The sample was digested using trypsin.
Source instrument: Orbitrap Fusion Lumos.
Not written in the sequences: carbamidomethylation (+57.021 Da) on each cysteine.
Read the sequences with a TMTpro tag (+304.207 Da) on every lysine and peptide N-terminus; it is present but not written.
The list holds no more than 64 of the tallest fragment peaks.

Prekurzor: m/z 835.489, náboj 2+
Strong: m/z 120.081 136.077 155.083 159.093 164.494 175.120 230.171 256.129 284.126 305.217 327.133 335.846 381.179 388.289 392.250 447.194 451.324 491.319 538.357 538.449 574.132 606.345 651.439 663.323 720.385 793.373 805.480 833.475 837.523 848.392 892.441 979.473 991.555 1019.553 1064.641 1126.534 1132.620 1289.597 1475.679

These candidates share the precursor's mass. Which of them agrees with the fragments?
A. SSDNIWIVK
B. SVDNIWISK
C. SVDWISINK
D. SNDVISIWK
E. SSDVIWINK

SVDNIWISK, labeled B. Series b and y, matched ions: 2 for A, 11 for B, 5 for C, 5 for D and 2 for E.

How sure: probable, 90%
Ion assignments: 159.093 imm. W, 305.217 cleaved tag, 392.250 b1, 451.324 y1, 491.319 b2, 538.357 y2, 606.345 b3, 651.439 y3, 720.385 b4, 805.480 a5, 833.475 b5, 837.523 y4, 991.555 a6, 1019.553 b6, 1064.641 y6